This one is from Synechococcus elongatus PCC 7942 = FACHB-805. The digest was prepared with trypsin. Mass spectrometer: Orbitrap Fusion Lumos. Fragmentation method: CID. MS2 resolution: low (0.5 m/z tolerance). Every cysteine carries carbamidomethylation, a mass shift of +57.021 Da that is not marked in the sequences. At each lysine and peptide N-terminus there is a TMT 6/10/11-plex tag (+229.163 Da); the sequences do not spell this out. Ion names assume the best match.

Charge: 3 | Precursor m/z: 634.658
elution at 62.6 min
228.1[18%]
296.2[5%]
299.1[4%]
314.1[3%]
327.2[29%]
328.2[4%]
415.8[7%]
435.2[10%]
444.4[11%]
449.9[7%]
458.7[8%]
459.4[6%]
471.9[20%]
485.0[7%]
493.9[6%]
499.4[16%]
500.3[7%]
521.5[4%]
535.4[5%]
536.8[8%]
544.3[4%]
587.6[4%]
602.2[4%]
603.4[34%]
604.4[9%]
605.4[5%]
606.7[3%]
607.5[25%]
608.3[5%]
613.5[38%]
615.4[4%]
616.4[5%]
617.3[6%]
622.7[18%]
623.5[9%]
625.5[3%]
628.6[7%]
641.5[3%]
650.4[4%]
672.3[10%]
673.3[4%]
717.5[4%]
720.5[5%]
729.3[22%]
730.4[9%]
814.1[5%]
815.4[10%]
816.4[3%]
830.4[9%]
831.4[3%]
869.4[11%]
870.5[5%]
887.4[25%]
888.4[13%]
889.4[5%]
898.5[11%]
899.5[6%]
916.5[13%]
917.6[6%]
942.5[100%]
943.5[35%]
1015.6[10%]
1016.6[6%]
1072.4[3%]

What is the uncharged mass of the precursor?
1900.952 Da; that is (m/z − 1.00728) times 3.

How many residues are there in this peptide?
Residues: 16.

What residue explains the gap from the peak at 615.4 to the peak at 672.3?
The peaks are 56.9 apart, matching glycine (G) with residue mass 57.0.

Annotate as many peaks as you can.
615.4 is y5; 672.3 is y6 +G; 729.3 is y7 +G; 830.4 is y8 +T; 415.8 is y8 2+; 887.4 is y9 +G; 444.4 is y9 2+; 493.9 is y10 2+ +V; 544.3 is y11 2+ +T; 650.4 is y13 2+ +PD; 471.9 is y14 3+ +L; 603.4 is b3 +M[Oxidation]LL; 815.4 is b5 +PD; 916.5 is b6 +T; 1015.6 is b7 +V; 536.8 is b8 2+ +G; 814.1 is b14 2+; 869.4 is y9-H2O; 435.2 is y9-H2O 2+; 898.5 is b6-H2O; 604.4 is b3 M+1; 673.3 is y6 M+1; 730.4 is y7 M+1; 816.4 is b5 M+1; 831.4 is y8 M+1; 870.5 is y9-H2O M+1; 888.4 is y9 M+1; 899.5 is b6-H2O M+1; 917.6 is b6 M+1; 1016.6 is b7 M+1

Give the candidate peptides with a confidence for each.
M[Oxidation]LLPDTVGTGGDSHTR
P(correct): 0.99

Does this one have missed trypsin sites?
Missed cleavages: none.

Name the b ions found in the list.
b3, b5, b6, b7, b8 and b14.